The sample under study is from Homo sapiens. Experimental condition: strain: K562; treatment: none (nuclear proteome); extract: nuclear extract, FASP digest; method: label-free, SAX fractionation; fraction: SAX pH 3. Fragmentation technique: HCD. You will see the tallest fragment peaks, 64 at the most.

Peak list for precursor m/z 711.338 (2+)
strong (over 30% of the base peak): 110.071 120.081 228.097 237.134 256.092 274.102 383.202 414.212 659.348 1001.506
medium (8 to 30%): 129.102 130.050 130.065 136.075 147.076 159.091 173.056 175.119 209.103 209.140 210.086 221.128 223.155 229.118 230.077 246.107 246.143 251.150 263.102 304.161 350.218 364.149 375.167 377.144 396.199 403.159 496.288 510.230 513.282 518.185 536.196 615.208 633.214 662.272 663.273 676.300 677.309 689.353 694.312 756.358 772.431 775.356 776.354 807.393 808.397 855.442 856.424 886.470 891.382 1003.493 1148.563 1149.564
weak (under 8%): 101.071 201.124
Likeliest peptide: DGTFDNIYLHVQ [99%]
Chemical formula: C64H92N16O21
Monoisotopic mass: 1420.6623 Da
Protein match: N-alpha-acetyltransferase 50 (NAA50, Q9GZZ1)
Location: 103-114
Measured neutral mass: 1420.661 Da
Residues whose order the peaks leave open: D1-G2
Peak labels: 101.071 is immonium Q | 110.071 is immonium H | 120.081 is immonium F | 130.050 is y1-NH3 | 136.075 is immonium Y | 147.076 is y1 | 173.056 is b2 | 209.140 is HV-CO internal | 223.155 is LH-CO internal | 229.118 is y2-NH3 | 230.077 is DN internal | 237.134 is HV internal | 246.107 is a3 | 246.143 is y2 | 251.150 is LH internal | 256.092 is b3-H2O | 263.102 is FD internal | 274.102 is b3 | 350.218 is LHV internal | 364.149 is TFD internal | 377.144 is FDN internal | 383.202 is y3 | 403.159 is b4-H2O | 414.212 is YLH internal | 496.288 is y4 | 513.282 is YLHV internal | 518.185 is b5-H2O | 536.196 is b5 | 633.214 is b6-NH3 | 659.348 is y5 | 772.431 is y6 | 886.470 is y7 | 1001.506 is y8 | 1148.563 is y9 | 1149.564 is y9 isotope